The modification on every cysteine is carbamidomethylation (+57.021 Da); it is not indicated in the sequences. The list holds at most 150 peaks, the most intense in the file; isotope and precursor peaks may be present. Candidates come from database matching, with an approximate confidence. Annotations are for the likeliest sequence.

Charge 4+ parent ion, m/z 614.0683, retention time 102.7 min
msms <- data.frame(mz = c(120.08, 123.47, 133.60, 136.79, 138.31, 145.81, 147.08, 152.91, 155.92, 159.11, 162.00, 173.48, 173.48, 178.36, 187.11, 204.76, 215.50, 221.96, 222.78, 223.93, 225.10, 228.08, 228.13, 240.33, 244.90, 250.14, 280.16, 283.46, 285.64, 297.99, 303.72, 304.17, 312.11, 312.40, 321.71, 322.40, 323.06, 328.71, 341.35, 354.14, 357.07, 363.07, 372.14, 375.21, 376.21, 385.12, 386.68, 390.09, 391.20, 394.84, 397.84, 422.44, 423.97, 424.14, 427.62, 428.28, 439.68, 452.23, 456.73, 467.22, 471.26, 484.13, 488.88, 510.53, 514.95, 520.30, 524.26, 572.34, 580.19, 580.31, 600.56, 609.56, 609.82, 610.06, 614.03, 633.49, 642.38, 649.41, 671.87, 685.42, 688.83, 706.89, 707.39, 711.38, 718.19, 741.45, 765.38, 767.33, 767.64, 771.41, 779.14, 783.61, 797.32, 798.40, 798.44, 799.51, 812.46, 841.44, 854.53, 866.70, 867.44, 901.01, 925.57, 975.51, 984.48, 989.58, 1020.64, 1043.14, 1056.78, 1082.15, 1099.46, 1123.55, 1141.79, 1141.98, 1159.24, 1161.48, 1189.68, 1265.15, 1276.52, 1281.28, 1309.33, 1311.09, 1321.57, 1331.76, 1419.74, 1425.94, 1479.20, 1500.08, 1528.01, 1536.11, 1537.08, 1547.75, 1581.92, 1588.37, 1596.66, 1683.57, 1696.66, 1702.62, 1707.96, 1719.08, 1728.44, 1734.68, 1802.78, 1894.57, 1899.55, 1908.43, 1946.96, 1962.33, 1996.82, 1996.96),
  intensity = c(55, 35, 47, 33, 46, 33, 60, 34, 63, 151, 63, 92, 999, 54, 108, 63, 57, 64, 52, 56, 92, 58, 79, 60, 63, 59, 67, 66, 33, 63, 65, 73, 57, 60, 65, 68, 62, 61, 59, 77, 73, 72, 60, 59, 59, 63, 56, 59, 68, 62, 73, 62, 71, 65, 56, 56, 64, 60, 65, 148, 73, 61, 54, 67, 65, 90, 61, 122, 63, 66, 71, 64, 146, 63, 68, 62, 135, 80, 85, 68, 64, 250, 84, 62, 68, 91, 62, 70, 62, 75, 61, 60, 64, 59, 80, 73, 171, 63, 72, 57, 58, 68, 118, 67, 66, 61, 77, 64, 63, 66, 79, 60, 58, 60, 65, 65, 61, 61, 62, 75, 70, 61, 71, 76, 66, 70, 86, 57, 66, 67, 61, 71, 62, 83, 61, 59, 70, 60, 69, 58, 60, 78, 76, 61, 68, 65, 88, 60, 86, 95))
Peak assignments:
572.34 y(6)
685.42 y(7)
706.89 y(13)^2+
771.41 y(14)^2+
225.10 b(2)
354.14 b(3)
467.22 b(4)
580.31 b(5)
456.73 b(9)^2+
841.44 y(16)-H2O^2+
609.56 precursor-H2O^4+
609.82 precursor-NH3^4+
120.08 immonium F
610.06 precursor-NH3^4+ isotope
707.39 y(13)^2+ isotope
Peptide matches:
1. SHELLSSGTEACVFHIIPGSLAK	high
Theoretical neutral mass: 2452.2420 Da
Mass error: +0.8 ppm
Share of listed intensity explained: 13%
Source protein: Aminoglycoside phosphotransferase domain-containing protein (CHLRE_07g334350v5, A0A2K3DK39)
Location: 133-155
Species: Chlamydomonas reinhardtii

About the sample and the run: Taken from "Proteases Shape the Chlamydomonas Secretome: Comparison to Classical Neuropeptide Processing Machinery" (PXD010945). The sample originates from Chlamydomonas reinhardtii. The sample: material: soluble secretome of mating gametes; extract: SDS-PAGE gel slice, tryptic digest. The proteins had been digested by trypsin. Instrument and fragmentation method: Orbitrap Fusion, HCD.